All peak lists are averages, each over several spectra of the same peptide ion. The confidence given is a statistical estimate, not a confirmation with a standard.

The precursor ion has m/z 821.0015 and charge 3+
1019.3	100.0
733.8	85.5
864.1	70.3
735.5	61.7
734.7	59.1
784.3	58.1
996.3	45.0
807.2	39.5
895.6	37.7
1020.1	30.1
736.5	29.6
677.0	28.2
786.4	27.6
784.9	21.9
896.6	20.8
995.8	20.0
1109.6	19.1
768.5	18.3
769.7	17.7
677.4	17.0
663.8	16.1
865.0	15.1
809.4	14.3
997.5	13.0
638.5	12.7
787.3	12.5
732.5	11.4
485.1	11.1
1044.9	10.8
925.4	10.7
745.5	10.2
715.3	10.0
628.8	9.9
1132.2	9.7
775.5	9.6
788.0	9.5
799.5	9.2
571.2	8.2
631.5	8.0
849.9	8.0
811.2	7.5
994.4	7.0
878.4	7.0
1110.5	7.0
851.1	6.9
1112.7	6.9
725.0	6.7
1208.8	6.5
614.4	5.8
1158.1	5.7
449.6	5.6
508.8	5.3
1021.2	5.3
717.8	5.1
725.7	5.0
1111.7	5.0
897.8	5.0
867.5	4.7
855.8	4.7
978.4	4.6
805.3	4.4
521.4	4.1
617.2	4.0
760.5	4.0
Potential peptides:
1. SC[Carbamidomethyl]QHC[Carbamidomethyl]DHAPC[Carbamidomethyl]VDVC[Carbamidomethyl]PTGASFR 0.90
PTMs: carbamidomethylation on C2, carbamidomethylation on C5, carbamidomethylation on C10 and carbamidomethylation on C14 | Intensity explained: 39% | Cleavages seen: 8 of 20 | Source protein: Protein NrfC (nrfC, P0AAK7) | Protein positions: 91-111
Annotated peaks: 733.8 = y13(2+), 864.1 = b14(2+), 735.5 = y7, 996.3 = b8, 895.6 = y8, 736.5 = y7 13C, 677.0 = b11(2+), 896.6 = y8 13C, 1109.6 = y10, 638.5 = y6, 925.4 = b7, 994.4 = y9, 878.4 = y8-NH3, 1110.5 = y10 13C, 1208.8 = y11, 978.4 = b8-H2O

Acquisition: Sample origin: Escherichia coli. Fragmented by CID. MS2 resolution: low (0.5 m/z tolerance).